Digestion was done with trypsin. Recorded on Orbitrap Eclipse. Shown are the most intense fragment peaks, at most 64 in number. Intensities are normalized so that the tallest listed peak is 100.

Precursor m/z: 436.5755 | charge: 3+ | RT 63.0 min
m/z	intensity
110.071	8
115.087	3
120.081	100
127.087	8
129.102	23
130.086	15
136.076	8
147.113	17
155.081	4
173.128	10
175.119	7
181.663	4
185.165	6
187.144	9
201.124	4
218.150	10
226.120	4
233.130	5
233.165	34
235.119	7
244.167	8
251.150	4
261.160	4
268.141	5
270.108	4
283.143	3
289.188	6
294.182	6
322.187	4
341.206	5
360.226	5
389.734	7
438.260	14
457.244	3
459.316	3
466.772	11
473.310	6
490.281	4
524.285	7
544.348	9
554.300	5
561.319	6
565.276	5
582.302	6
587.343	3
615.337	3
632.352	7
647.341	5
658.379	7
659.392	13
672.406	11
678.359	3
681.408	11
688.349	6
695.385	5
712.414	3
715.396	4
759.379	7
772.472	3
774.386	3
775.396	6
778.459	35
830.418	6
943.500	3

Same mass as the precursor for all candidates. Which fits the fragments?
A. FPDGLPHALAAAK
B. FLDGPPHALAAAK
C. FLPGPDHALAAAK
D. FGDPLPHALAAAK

Answer: B, FLDGPPHALAAAK. Matched b and y ions: 10 for A, 14 for B, 10 for C and 10 for D.

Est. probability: 99%
Ion assignments: H immonium 110.071; F immonium 120.081; internal-GP-CO 127.087; y(1)-H2O 129.102; y(1)-NH3 130.086; y(1) 147.113; internal-GP 155.081; y(2)-NH3 201.124; y(2) 218.150; a(2) 233.165; internal-PH 235.119; b(2) 261.160; internal-DGP 270.108; y(3) 289.188; internal-HAL 322.187; y(7)^2 341.206; y(4) 360.226; y(8)^2 389.734; y(9)^2 438.260; y(10)^2 466.772; y(5) 473.310; internal-PHALA 490.281; y(11)^2 524.285; y(6) 544.348; internal-PHALAA 561.319; y(7) 681.408; y(8) 778.459